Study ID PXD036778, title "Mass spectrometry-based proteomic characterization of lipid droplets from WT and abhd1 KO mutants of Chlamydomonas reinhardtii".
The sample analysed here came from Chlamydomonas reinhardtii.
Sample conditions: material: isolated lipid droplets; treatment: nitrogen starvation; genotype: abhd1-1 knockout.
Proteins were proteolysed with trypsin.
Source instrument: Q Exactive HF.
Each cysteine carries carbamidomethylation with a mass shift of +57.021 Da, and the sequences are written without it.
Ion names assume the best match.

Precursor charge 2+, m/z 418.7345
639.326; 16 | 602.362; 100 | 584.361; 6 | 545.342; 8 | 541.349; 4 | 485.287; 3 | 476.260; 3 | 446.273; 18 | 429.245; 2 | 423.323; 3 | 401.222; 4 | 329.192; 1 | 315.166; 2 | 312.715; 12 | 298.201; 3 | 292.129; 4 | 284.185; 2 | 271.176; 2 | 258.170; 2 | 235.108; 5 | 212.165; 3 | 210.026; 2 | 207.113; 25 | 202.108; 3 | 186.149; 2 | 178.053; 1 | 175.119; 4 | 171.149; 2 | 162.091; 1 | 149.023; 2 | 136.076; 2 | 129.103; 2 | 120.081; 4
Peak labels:
120.081	F immonium
175.119	y1
207.113	a2
235.108	b2
271.176	y2-NH3
292.129	b3
315.166	GVSA internal
429.245	y4-NH3
446.273	y4
545.342	y5
602.362	y6
Putative peptide: SFGVSAIR
Match probability: 99%
Modifications: none | Theoretical neutral mass: 835.4552 Da | Intensity explained: 70% | Cleavages seen: 4 of 7 | Organism: Chlamydomonas reinhardtii | Precursor neutral mass: 835.454 Da | Residues the ladder does not order: S1-F2, S5-I7